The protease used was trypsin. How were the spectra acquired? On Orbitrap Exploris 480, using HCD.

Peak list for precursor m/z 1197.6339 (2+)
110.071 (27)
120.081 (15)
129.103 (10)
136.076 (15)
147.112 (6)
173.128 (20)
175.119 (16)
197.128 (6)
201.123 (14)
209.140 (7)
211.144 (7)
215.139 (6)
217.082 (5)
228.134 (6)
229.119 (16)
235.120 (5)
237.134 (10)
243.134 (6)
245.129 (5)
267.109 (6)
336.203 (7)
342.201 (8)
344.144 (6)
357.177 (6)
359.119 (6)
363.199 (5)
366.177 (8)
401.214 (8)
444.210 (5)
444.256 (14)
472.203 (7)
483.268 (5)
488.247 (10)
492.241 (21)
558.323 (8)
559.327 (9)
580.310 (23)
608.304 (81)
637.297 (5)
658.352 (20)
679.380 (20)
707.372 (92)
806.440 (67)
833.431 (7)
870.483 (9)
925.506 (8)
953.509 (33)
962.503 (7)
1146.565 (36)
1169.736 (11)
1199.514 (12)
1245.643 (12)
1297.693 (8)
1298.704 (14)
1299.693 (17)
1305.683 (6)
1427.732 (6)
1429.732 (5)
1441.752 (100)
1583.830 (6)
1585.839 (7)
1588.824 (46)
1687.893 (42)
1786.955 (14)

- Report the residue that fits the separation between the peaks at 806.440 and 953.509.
  The peaks are 147.069 apart, matching phenylalanine (F) with residue mass 147.068.

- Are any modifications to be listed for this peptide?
  No modifications to list.

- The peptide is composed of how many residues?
  Length: 21 residues.

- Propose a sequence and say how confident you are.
  DLLEHVVFPVVPSELLDESTR (almost certain)

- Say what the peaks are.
  110.071: imm. H
120.081: imm. F
175.119: y1
197.128: int PV
201.123: a2
209.140: int HV-CO
215.139: int LE-CO
217.082: int SE
229.119: b2
237.134: int HV
243.134: int LE
245.129: int FP
267.109: int EH
336.203: int HVV
342.201: b3
363.199: y3
366.177: int EHV
483.268: int HVVF
492.241: y4
580.310: a5
608.304: b5
679.380: a6
707.372: b6
806.440: b7
833.431: y7
953.509: b8
1146.565: y10
1245.643: y11
1441.752: y13
1588.824: y14
1687.893: y15
1786.955: y16

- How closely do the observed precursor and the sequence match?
  Using the theoretical m/z of 1197.6312, one obtains an error of +2.3 ppm.

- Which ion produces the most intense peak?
  m/z 1441.752 is due to y13, that is, the last 13 residues (PVVPSELLDESTR), charge 1+.